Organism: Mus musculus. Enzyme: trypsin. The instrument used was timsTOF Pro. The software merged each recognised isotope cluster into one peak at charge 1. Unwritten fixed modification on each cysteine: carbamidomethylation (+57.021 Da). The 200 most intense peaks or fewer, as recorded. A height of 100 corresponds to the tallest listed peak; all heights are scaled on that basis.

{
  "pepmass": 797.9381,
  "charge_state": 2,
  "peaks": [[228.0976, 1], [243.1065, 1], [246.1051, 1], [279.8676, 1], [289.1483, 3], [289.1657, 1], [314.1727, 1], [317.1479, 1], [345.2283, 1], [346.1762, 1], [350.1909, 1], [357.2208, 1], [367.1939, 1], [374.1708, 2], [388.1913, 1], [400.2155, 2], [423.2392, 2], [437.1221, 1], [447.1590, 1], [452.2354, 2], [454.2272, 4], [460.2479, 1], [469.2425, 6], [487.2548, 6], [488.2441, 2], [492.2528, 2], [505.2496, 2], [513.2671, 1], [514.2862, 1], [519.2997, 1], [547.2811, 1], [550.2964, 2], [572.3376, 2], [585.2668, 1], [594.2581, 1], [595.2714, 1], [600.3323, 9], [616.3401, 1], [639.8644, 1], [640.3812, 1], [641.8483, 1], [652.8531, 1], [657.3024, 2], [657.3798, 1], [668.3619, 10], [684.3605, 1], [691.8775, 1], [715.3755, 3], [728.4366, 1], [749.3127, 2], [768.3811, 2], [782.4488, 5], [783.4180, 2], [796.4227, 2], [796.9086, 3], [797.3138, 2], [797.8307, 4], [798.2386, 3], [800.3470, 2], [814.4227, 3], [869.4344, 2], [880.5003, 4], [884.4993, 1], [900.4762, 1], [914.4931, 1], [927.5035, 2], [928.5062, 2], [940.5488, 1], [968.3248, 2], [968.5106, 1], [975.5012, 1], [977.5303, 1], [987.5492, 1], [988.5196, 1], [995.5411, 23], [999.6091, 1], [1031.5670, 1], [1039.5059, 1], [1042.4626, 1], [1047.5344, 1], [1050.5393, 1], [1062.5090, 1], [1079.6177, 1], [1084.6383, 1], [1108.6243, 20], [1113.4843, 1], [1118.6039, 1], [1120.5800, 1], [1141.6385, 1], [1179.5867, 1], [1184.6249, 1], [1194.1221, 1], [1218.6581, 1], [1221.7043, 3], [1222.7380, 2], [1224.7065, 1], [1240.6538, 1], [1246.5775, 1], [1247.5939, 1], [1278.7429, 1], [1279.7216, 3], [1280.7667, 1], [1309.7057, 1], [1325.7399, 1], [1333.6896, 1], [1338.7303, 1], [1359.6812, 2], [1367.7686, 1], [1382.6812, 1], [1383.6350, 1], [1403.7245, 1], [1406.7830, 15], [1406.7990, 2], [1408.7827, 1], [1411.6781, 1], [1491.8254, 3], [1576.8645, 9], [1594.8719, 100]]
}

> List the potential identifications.
STGAGIIDVIK(hib)SGYK (high, 90%)

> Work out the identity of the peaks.
y3 367.1939 | y4 454.2272 | y5 668.3619 | y7 880.5003 | y8 995.5411 | y9 1108.6243 | y10 1221.7043 | y11 1278.7429 | y11^2+ 639.8644 | y13 1406.7830 | b3 246.1051 | b4 317.1479 | b5 374.1708 | b6 487.2548 | b7 600.3323 | b8 715.3755 | b9 814.4227 | b10 927.5035 | b11 1141.6385 | y8-H2O 977.5303 | b3-H2O 228.0976 | b6-H2O 469.2425 | a4 289.1483 | a7 572.3376 | precursor 1594.8719

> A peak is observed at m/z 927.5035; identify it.
Ion b10 is the peak at m/z 927.5035: the first 10 residues (STGAGIIDVI), charge 1+.

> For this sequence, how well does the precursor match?
The calculated m/z equals 797.9380; accordingly, the error equals +0.2 ppm.

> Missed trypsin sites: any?
No missed sites.